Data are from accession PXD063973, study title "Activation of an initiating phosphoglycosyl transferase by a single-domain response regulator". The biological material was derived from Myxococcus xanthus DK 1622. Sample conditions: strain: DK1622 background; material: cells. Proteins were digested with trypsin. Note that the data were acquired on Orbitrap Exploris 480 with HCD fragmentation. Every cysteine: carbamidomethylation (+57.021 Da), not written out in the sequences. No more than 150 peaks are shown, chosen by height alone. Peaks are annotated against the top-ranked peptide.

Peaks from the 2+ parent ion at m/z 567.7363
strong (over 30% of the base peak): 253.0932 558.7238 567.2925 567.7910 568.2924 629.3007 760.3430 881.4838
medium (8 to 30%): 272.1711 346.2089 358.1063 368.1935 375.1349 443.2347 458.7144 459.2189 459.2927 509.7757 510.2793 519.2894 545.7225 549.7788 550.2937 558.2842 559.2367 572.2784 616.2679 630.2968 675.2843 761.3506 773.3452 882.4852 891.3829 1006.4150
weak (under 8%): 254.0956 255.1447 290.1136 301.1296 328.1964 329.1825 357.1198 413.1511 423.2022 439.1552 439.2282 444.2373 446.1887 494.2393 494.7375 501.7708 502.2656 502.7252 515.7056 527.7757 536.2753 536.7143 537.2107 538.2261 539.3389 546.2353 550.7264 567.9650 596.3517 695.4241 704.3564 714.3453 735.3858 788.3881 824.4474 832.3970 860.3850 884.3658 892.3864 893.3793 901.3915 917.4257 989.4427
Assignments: 272.1711 y2, 443.2347 y4, 572.2784 y5, 629.3007 y6, 760.3430 y7, 891.3829 y8, 446.1887 y8²⁺, 1006.4150 y9, 375.1349 b3, 255.1447 y2-NH3, 357.1198 b3-H2O, 358.1063 b3-NH3, 558.7238 p-H2O²⁺, 444.2373 y4+i, 761.3506 y7+i, 892.3864 y8+i
Peptide: QDMMGEGNPR, 99%
Molecular formula: C43H71N15O17S2
Calculated monoisotopic mass: 1133.4594 Da
Error: -1.2 ppm
Explained intensity: 29%
Bond coverage: 7 of 9
Species: Myxococcus xanthus
Neutral mass: 1133.458 Da
Order taken from the database: G7-N8, P9-R10